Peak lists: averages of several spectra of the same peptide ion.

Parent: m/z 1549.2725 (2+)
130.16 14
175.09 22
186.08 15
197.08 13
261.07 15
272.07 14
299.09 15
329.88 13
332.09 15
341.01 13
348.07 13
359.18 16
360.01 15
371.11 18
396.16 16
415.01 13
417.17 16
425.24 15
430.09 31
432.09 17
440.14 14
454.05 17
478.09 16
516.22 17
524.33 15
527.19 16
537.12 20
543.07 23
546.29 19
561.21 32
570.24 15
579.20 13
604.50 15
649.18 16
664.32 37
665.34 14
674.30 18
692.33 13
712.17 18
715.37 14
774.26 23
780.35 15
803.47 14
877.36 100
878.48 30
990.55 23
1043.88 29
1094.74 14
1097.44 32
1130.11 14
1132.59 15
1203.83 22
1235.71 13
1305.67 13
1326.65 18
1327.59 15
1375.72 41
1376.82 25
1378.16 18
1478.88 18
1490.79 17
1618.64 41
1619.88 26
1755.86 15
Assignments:
y1 +R	175.09
y6	546.29
y8 +SF	780.35
y9 +P	877.36
y10 +L	990.55
y12 +AA	1132.59
y15 +AAT	1375.72
y16 +D	1490.79
y18 +GA	1618.64
y19 +H	1755.86
y24^2	1130.11
y25^2 +F	1203.83
b5	432.09
b6 +F	579.20
b7 +L	692.33
y3-18	299.09
y4-17	371.11
b6-18	561.21
b7-18	674.30
a7	664.32
y9 iso1	878.48
y15 iso1	1376.82
Proposed sequence: SGSLSFLFTAPYAHGADAATAALPSFSAAAAR (0.99)
Mods: none
Formula: C140H209N37O43
Theoretical neutral mass: 3096.5305 Da
Bond coverage: 14 of 31
Order not shown by the fragments: S1-S5, T9-A13, G15-A16, A18-T20, S25-F26, S27-A31

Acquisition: The origin of the sample is Zea mays. Method used for fragmentation: HCD. Fragment masses are of low resolution, good to about 0.5 m/z.